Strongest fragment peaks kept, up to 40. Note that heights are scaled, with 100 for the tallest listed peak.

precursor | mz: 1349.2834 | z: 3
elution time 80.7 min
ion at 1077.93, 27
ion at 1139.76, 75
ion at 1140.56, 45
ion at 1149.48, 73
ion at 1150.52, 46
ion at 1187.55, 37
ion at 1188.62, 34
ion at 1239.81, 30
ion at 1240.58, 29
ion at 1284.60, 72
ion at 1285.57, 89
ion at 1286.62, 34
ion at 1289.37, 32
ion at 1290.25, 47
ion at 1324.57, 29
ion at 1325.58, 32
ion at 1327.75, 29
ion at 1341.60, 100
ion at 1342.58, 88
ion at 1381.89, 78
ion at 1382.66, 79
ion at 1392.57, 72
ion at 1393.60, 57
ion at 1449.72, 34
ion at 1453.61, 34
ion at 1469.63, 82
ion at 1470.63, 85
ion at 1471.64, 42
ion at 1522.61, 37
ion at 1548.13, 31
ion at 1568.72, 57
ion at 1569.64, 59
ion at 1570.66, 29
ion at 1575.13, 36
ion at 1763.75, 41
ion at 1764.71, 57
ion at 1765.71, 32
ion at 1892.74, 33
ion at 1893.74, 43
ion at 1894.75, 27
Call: (+304.21)-QEEEEAEGWEELEQQEAEVQGPPEALEETGEGR (high, 90%)
Theoretical neutral mass: 4044.8157 Da; Precursor mass error: +3.1 ppm; Intensity explained: 67%; Bond coverage: 11 of 32; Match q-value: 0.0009; Precursor neutral mass: 4044.828 Da; Order not fixed by the main ion series: Q1-E7, G8-W9, E10-L12, Q14-E16, A17-E18, P23-E28, T29-R33
Interpreted peaks: 1077.93 is y20++, 1139.76 is b16++, 1149.48 is b7, 1150.52 is b7 iso1, 1187.55 is y11, 1188.62 is y11 iso1, 1239.81 is b18++, 1284.60 is y12, 1289.37 is b19++, 1324.57 is y13-NH3, 1327.75 is y24++, 1341.60 is y13, 1342.58 is y13 iso1, 1381.89 is b21++, 1392.57 is b9, 1393.60 is b9 iso1, 1469.63 is y14, 1470.63 is y14 iso1, 1568.72 is y15, 1569.64 is y15 iso1, 1763.75 is b12, 1764.71 is b28++, 1892.74 is b13, 1893.74 is b13 iso1

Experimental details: The origin of the sample is Homo sapiens. Sample conditions: strain: neuroblastoma cell line expressing inducible ALK-BirA*; material: cells; extract: streptavidin pull-down of biotinylated proteins. Digested with trypsin. Measured on Orbitrap Fusion Lumos (CID). Fragments were measured at unit resolution, so match them within 0.5 m/z.